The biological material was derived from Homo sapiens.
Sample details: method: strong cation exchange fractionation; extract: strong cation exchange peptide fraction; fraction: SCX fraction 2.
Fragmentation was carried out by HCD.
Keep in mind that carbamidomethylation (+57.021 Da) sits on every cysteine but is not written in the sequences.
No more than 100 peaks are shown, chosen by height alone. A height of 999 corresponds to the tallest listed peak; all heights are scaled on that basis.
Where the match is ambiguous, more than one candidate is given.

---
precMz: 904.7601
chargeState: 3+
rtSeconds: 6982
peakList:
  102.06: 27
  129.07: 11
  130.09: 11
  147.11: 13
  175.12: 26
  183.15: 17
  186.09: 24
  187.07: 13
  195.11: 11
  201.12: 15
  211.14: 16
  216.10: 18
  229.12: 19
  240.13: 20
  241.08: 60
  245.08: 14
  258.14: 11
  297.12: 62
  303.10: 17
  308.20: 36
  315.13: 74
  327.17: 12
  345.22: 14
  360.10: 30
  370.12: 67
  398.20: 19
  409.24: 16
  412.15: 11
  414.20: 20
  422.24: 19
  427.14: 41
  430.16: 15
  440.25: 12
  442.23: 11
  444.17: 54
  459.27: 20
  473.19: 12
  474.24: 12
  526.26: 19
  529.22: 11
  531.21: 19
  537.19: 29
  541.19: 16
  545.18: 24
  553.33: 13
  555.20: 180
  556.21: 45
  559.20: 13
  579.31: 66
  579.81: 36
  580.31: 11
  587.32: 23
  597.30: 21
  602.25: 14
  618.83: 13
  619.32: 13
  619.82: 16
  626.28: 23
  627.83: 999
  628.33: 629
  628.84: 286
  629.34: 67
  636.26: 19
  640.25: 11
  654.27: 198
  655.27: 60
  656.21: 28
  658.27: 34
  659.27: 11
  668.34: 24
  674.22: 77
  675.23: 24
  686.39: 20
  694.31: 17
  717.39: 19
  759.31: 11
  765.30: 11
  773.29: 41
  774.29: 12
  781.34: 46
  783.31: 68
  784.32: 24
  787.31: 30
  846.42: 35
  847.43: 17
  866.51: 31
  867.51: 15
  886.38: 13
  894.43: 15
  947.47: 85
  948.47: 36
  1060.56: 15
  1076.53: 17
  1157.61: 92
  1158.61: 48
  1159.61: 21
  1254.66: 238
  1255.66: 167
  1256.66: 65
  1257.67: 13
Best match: QEEGQVEGQDEDIPPITCVQNGLR at M+1 - 0.90
From protein: Collagen alpha-1(I) chain (COL1A1, P02452) | Residues: 23-46 | Organism: Homo sapiens | Observed mass: 2711.258 Da (M+1 peak)
Assignments:
* 102.06 = immonium E
* 175.12 = y1
* 183.15 = int. IP-CO
* 186.09 = int. GQ
* 187.07 = int. EG
* 195.11 = int. PP
* 201.12 = int. VE-CO
* 211.14 = int. IP
* 229.12 = int. VE
* 241.08 = b2-NH3
* 245.08 = int. DE
* 297.12 = int. EGQ-H2O
* 308.20 = int. IPP
* 315.13 = int. EGQ
* 345.22 = y3
* 360.10 = int. DED
* 370.12 = b3-NH3
* 409.24 = int. PPIT
* 414.20 = int. EGQV
* 427.14 = b4-NH3
* 430.16 = int. EGQD
* 444.17 = b4
* 459.27 = y4
* 473.19 = int. DEDI
* 474.24 = y8++
* 555.20 = b5-NH3
* 556.21 = b5-NH3 13C
* 579.31 = y10++
* 579.81 = y10++ 13C
* 580.31 = y10++ 13C2
* 587.32 = y5
* 618.83 = y11-H2O++
* 619.32 = y11-NH3++
* 619.82 = y11-NH3++ 13C
* 627.83 = y11++
* 628.33 = y11++ 13C
* 628.84 = y11++ 13C2
* 629.34 = y11++ 13C3
* 654.27 = b6-NH3
* 655.27 = b6-NH3 13C
* 668.34 = int. PPITCV
* 686.39 = y6
* 783.31 = b7-NH3
* 784.32 = b7-NH3 13C
* 846.42 = y7
* 847.43 = y7 13C
* 947.47 = y8
* 948.47 = y8 13C
* 1060.56 = y9
* 1157.61 = y10
* 1158.61 = y10 13C
* 1159.61 = y10 13C2
* 1254.66 = y11
* 1255.66 = y11 13C
* 1256.66 = y11 13C2
* 1257.67 = y11 13C3